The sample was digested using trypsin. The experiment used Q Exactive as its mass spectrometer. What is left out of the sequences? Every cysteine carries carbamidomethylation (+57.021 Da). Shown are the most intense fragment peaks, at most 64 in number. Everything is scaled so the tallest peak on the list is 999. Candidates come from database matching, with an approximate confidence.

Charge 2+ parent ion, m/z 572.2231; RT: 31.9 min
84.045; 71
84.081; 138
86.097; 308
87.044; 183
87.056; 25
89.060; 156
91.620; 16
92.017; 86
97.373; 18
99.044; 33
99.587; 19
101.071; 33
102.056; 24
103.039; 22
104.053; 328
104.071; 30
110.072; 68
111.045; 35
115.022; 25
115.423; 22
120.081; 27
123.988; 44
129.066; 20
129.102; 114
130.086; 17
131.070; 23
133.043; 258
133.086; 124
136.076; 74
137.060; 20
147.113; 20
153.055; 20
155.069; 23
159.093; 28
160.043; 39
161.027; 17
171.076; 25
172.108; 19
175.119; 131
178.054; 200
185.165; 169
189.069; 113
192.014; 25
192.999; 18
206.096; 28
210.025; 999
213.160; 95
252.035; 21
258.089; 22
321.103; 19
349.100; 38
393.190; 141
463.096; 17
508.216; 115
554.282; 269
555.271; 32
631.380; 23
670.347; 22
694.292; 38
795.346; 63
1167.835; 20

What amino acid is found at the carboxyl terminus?
R (arginine).

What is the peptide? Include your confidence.
MGCTWDSMR - 99%

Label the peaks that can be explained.
175.12,y(1)
393.19,y(3)
508.22,y(4)
694.29,y(5)
795.35,y(6)
189.07,b(2)
349.10,b(3)
321.10,a(3)
104.05,imm M
133.04,imm C(cam)
159.09,imm W

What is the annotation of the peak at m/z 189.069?
m/z 189.069: b(2), the first 2 residues (MG), charge 1+.

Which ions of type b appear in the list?
b2 and b3.

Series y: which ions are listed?
y1, y3, y4, y5 and y6.